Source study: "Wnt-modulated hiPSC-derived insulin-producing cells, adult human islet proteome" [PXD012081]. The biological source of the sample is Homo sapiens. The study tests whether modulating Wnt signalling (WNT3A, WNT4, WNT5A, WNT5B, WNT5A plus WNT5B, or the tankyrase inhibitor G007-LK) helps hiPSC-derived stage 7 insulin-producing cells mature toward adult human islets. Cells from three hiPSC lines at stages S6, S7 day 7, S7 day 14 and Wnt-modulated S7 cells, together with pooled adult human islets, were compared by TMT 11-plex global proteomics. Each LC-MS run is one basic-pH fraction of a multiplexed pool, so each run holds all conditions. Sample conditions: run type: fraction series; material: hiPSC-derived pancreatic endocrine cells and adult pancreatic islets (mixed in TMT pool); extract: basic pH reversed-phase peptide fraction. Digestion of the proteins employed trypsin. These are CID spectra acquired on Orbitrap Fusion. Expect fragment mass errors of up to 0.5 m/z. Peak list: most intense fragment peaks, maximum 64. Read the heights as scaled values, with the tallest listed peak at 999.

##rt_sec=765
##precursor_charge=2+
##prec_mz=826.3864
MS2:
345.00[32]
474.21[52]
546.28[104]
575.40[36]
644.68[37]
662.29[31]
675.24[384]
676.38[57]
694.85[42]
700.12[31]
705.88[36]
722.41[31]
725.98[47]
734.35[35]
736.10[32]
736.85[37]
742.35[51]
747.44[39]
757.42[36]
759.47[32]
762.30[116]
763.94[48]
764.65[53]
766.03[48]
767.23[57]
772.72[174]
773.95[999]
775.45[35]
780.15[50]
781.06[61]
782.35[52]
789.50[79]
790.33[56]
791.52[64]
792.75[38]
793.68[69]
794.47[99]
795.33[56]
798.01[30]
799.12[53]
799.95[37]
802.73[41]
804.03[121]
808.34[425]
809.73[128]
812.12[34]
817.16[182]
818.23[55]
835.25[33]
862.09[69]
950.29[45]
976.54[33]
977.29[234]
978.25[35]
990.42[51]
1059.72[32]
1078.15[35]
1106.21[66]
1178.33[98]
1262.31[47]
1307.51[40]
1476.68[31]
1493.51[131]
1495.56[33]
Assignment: [TMT6plex]-DETSAEDEGVSQR
Match probability: 99%
Molecular formula: C62[13C]4H107N18[15N]O30
Explained intensity: 26%
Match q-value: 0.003
Species: Homo sapiens
Observed mass: 1650.758 Da
Cleavage: one end was not made by the enzyme
Order not fixed by the main ion series: T3-S4, A5-D7, G9-V10, S11-R13
Interpreted peaks:
546.28	y5
675.24	y6
990.42	y9
1178.33	y11
1307.51	y12
345.00	b1
474.21	b2
662.29	b4
977.29	b7
1106.21	b8
1262.31	b10
817.16	precursor-H2O^2
676.38	y6 isotope
978.25	b7 isotope